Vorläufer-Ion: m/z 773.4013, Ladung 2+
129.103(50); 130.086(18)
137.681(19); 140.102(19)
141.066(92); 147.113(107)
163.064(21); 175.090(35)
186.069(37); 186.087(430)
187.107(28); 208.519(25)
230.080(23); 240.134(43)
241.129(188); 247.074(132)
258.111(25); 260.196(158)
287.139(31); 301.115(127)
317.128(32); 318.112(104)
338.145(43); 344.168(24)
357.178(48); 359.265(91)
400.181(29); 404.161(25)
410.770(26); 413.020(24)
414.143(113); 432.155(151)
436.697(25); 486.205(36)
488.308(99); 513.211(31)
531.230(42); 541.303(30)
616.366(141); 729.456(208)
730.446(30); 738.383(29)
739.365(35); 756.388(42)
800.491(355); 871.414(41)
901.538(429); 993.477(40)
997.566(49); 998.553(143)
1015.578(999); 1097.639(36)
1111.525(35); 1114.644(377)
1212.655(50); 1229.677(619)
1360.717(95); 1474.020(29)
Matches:
* GGAMDVNTALQEVLK, 99%
PTMs: none
Calculated monoisotopic mass: 1544.7868 Da
Precursor error: +0.8 ppm
Precursor neutral mass: 1544.788 Da
Order not fixed by the main ion series: G1-A3
Fragment matches:
1015.578 → y(9)
1229.677 → y(11)
186.087 → b(3)
901.538 → y(8)
1114.644 → y(10)
800.491 → y(7)
729.456 → y(6)
260.196 → y(2)
432.155 → b(5)
998.553 → y(9)-NH3
616.366 → y(5)
247.074 → internal MD
414.143 → b(5)-H2O
147.113 → y(1)
318.112 → internal AMD
488.308 → y(4)
1360.717 → y(12)
359.265 → y(3)
1212.655 → y(11)-NH3
129.103 → y(1)-H2O
997.566 → y(9)-H2O
357.178 → internal QEV
531.230 → b(6)
317.128 → b(4)
513.211 → b(6)-H2O
404.161 → a(5)
258.111 → internal QE
130.086 → y(1)-NH3

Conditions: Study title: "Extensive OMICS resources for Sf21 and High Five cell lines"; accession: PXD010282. The study's record names Spodoptera frugiperda and Trichoplusia ni. Recorded for this sample: strain: High Five; material: cells; extract: tryptic peptides, high pH reversed-phase prefractionated; method: MaxQuant Andromeda peak list, HCD FTMS. Digestion was done with trypsin. Processing: isotope clusters collapsed and converted to charge 1; other peaks left as measured.